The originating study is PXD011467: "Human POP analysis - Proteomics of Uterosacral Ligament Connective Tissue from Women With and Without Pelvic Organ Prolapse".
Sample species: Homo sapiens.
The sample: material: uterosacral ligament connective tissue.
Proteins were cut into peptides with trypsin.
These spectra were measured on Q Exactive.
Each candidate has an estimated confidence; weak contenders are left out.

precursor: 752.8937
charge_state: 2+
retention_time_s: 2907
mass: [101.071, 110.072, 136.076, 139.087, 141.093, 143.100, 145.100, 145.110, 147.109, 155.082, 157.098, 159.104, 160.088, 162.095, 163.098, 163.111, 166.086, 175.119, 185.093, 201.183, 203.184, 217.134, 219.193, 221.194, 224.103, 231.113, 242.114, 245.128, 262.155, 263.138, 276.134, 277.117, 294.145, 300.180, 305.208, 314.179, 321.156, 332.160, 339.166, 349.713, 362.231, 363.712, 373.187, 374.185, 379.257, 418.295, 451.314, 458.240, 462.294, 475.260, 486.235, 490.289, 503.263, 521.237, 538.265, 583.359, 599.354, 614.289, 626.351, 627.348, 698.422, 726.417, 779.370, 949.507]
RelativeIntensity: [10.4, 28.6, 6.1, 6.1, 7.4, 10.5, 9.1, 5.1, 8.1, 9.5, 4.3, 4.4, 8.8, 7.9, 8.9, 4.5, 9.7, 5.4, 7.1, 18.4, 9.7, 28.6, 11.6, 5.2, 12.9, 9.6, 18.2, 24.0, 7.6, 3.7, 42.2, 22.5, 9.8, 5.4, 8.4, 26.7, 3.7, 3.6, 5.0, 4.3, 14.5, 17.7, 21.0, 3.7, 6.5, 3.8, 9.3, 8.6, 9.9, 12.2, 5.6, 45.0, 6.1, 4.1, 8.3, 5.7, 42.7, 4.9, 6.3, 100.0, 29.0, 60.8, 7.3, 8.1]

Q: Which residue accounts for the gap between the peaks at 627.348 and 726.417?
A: The match is valine (V): gap 99.069, residue mass 99.068.

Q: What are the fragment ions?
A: 101.071 is imm. Q, 110.072 is imm. H, 155.082 is int PG, 157.098 is int SP-CO, 166.086 is y1, 185.093 is int SP, 217.134 is int PF-CO, 224.103 is int PGS-H2O, 242.114 is int PGS, 245.128 is int PF, 276.134 is y2-H2O, 277.117 is y2-NH3, 294.145 is y2, 332.160 is int SPF, 339.166 is int PGSP, 362.231 is b1, 373.187 is int PFQ, 462.294 is a2, 475.260 is b7-H2O++, 486.235 is int PGSPF, 490.289 is b2, 521.237 is y4-NH3, 538.265 is y4, 599.354 is a3, 614.289 is int PGSPFQ, 627.348 is b3, 698.422 is a4, 726.417 is b4, 779.370 is y7, 949.507 is b7-H2O

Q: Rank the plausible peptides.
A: (+304.21)-GQHVPGSPFQF
Assignment confidence: confident, 99%

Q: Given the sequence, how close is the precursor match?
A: Calculated m/z 752.8961 implies an error of -3.2 ppm.

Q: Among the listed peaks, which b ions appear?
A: b1, b2, b3 and b4.

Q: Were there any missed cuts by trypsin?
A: Missed cleavages: none.

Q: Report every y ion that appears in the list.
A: y1, y2, y4 and y7.